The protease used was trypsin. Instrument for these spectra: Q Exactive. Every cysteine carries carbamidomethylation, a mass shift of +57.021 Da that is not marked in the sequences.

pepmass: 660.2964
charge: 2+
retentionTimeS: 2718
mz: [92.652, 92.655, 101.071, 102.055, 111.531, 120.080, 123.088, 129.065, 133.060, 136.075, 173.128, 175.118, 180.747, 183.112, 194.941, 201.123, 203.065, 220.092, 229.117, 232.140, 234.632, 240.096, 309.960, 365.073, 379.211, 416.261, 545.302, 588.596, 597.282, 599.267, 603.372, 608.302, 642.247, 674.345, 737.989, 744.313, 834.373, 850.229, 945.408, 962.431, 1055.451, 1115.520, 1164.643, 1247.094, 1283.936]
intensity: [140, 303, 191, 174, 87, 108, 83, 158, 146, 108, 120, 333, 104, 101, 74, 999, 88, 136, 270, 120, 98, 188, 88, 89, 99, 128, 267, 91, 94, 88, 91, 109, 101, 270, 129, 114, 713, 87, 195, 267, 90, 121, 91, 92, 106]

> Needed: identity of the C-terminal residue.
Arginine (R).

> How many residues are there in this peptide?
Number of residues: 10.

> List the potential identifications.
DLEQCEEQIR (very strong, 99%)

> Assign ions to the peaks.
- 175.118: y1
- 416.261: y3
- 545.302: y4
- 674.345: y5
- 834.373: y6
- 962.431: y7
- 229.117: b2
- 945.408: y7-17
- 201.123: a2
- 101.071: immonium Q
- 102.055: immonium E

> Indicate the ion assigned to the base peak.
m/z 201.123 = a2; the first 2 residues (DL), charge 1+, minus CO.

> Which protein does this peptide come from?
Envoplakin-like (LOC115575925, A0A671U1W8), residues 211 to 220.

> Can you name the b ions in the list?
b2.

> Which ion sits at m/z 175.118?
The signal at m/z 175.118 corresponds to y1, namely the last residue (R), charge 1+.